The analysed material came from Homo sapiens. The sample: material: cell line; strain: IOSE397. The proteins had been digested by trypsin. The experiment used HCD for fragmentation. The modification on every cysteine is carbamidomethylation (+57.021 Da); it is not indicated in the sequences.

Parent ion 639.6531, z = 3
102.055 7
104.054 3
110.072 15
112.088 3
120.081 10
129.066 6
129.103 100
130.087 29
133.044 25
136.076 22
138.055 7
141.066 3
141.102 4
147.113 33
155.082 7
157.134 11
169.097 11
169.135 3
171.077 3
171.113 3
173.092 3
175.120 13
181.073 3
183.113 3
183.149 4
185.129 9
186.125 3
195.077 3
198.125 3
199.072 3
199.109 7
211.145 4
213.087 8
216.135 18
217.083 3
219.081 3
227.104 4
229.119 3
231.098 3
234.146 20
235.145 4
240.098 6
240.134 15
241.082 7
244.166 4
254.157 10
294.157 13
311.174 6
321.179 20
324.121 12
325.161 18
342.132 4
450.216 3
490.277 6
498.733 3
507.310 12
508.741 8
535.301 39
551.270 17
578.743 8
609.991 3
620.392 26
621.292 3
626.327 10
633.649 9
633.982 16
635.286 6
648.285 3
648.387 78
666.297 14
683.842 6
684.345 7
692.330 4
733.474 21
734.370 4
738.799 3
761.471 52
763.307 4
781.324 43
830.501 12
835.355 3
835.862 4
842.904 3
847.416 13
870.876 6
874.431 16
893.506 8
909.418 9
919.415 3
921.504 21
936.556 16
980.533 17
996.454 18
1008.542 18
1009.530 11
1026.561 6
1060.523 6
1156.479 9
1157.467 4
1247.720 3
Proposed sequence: [Gln->pyro-Glu]-QGRPIILCSKDDTESSK
P(correct): 0.99
Calculated monoisotopic mass: 1915.9309 Da
Mass error: +3.4 ppm
Intensity explained: 68%
Residues the ladder does not order: Q1-R3, P4-I5
Annotated peaks:
y1-H2O 129.103
b6 648.387
b7 761.471
y7 781.324
b5 535.301
y1 147.113
y1-NH3 130.087
a6 620.392
imm C(cam) 133.044
a7 733.474
b8 921.504
y2 234.146
y3 321.179
b3 325.161
y2-H2O 216.135
b9 1008.542
y9 996.454
y5 551.270
a9 980.533
parent-NH3+++ 633.982
y6 666.297
a5 507.310
b11++ 626.327
y8 909.418
parent-H2O+++ 633.649
y10 1156.479
a8 893.506
int TE-H2O 213.087
y10++ 578.743
imm E 102.055
b12++ 13C 684.345
b12++ 683.842
y11++ 635.286
b13++ 734.370
int PI 211.145
int PI-CO 183.149
y7-H2O 763.307
int TE 231.098
y4 450.216
y6-H2O 648.285
y9++ 498.733
int DT-H2O 199.072
int DT 217.083
a2 141.066
imm R-NH3 112.088